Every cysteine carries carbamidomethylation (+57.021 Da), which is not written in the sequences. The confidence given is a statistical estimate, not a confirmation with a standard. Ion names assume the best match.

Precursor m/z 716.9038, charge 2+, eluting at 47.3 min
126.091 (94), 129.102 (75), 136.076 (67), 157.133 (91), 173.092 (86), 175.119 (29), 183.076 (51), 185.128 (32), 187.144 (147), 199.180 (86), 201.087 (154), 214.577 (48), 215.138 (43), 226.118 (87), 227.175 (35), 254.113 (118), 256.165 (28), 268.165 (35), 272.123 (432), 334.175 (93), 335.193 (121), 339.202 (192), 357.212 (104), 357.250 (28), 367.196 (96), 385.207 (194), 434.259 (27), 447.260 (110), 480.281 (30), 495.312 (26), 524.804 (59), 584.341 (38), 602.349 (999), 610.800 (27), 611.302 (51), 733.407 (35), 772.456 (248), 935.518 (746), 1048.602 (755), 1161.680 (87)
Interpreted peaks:
y3 +STK	335.193
y4 +V	434.259
y6 +PA	602.349
y7 +K[+42.0106]	772.456
y8 +Y	935.518
y9 +L	1048.602
y9 2+	524.804
y10 +I	1161.680
b2 +EA	201.087
b3 +A	272.123
b4 +I	385.207
y1-H2O	129.102
y6-H2O	584.341
b2-H2O	183.076
b3-H2O	254.113
b4-H2O	367.196
b5-H2O	480.281
a2	173.092
a4	357.212
internal AI-CO	157.133
internal AI	185.128
internal IL-CO	199.180
internal IL	227.175
internal AAI	256.165
internal K[+42.0106]P	268.165
internal YK[+42.0106]	334.175
internal K[+42.0106]PA	339.202
internal LYK[+42.0106]	447.260
imm K(ac)-NH3	126.091
imm Y	136.076
Interpretation: EAAILYK[+42.0106]PAVSTK [very strong, 99%]
Modified residues: acetylation on K7
Elemental formula: C66H109N15O20
Intensity explained: 91%
Backbone bonds with an ion: 8 of 12
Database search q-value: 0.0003
Protein match: Titin (Ttn, A2ASS6)
Organism: Mus musculus
Measured neutral mass: 1431.793 Da

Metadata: Sample from Mus musculus. The study asks how reduced PABPN1 levels cause muscle wasting by comparing proteome and acetylome of mouse muscles expressing shRNA against PABPN1 with control muscles. Acetylated peptides were enriched with anti-acetyl-lysine beads and analysed alongside total proteomes. Sample conditions: genotype: PABPN1 knockdown (shRNA); extract: acetyl-lysine peptide enrichment. The digest was prepared with trypsin. Data acquired on Q Exactive.